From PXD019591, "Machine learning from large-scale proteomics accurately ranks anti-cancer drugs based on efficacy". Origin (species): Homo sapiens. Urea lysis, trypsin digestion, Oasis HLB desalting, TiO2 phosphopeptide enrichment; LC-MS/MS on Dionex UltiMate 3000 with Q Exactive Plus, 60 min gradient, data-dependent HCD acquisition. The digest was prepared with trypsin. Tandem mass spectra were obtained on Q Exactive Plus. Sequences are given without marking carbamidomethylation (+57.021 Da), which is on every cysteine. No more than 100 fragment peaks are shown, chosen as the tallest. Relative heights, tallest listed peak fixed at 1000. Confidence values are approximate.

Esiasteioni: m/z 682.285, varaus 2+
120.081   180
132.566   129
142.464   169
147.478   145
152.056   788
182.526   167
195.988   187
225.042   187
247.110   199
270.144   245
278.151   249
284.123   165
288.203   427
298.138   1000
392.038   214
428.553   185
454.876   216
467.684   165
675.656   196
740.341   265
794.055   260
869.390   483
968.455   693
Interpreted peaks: 278.151 (y2+ +MK), 740.341 (y5+ +EFW), 869.390 (y6+ +E), 968.455 (y7+ +V), 298.138 (b3-H3PO4+), 120.081 (immonium F)
Proposed peptide: S[Phospho]DLVEEFWMK
Conf.: 90%
Competing matches: nothing close
Bond coverage: 4 of 9
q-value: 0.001
Organism: Homo sapiens